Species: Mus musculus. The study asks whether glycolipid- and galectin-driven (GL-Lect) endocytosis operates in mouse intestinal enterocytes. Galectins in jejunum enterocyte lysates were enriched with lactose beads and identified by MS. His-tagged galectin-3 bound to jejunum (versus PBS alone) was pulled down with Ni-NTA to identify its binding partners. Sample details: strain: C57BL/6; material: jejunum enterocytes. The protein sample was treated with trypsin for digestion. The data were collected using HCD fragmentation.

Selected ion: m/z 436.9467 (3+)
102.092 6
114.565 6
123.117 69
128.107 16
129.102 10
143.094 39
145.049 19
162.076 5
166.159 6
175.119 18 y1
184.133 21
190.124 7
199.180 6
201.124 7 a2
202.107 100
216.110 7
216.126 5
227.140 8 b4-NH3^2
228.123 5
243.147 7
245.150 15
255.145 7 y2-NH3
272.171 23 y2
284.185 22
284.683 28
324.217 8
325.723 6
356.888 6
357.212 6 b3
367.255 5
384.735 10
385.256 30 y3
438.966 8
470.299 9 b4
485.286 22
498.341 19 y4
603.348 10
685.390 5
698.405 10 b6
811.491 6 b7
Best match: LDKIIDLIIPR
P(correct): 99%
Other contenders: n/a
Modified residues: none; Chemical formula: C61H109N15O16; Monoisotopic mass: 1307.8177 Da; Intensity explained: 23%; Bond coverage: 7 of 10; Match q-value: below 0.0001; From protein: Delta-1-pyrroline-5-carboxylate synthase (Aldh18a1, Q9Z110); Protein's organism: Mus musculus; Residues whose order the peaks leave open: L1-K3, I5-D6